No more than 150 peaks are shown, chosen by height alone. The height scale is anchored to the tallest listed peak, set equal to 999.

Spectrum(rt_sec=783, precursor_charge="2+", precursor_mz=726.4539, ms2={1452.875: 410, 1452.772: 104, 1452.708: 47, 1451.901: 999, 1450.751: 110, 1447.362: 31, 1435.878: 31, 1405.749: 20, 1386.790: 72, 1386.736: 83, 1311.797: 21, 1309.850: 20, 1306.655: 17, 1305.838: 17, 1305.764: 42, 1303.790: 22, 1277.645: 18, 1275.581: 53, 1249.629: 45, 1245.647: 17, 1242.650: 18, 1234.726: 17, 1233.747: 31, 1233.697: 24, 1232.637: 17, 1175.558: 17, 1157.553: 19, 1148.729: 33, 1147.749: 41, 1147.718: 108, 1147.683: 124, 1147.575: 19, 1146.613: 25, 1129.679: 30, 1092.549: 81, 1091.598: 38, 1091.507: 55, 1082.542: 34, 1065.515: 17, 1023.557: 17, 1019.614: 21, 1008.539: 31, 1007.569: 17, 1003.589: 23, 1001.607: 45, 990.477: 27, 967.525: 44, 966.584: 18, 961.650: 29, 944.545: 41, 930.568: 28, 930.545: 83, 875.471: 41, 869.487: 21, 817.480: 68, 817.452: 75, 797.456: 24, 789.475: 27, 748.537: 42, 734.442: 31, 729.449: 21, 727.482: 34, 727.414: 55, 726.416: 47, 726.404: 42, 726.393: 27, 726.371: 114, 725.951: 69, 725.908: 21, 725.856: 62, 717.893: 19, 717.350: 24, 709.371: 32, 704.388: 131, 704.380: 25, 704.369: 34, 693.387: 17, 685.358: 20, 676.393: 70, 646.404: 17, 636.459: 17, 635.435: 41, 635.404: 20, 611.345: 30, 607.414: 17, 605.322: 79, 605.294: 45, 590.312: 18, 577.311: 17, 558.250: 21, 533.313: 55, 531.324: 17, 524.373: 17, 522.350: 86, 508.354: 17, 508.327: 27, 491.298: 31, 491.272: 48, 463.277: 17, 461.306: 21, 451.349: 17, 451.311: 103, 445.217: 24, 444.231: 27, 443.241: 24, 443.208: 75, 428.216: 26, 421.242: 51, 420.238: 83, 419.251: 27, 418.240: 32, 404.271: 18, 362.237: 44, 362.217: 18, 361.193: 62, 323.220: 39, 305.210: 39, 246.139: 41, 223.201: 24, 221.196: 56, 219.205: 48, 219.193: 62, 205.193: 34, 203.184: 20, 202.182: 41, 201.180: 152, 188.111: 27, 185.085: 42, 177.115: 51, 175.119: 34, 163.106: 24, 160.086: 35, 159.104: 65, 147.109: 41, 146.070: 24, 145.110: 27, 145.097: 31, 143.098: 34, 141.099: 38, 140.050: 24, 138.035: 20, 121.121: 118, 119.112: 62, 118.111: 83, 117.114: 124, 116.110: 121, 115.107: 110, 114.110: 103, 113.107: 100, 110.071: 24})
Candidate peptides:
1. (itraq8)-GENVILAK(itraq8) (90%)
Modifications: an iTRAQ 8-plex tag on the N-terminus and an iTRAQ 8-plex tag on K8
Order taken from the database: none
Assigned peaks: 1451.901 (prec) | 704.388 (b4) | 117.114 (reporter) | 116.110 (reporter) | 121.121 (reporter) | 115.107 (reporter) | 114.110 (reporter) | 451.311 (y1) | 113.107 (reporter) | 522.350 (y2) | 930.545 (b6) | 118.111 (reporter) | 605.322 (b3) | 676.393 (a4) | 817.480 (b5) | 119.112 (reporter) | 491.272 (b2) | 1001.607 (b7) | 362.237 (b1) | 748.537 (y4) | 635.435 (y3) | 961.650 (y6) | 789.475 (a5) | 463.277 (a2)

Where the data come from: Sample organism: Arachis hypogaea. Conditions of this sample: run type: fraction series; material: shell; extract: high-pH reversed-phase peptide fraction; itraq channels: mixed treatment conditions. Digest: trypsin. The measurements were made on TripleTOF 5600.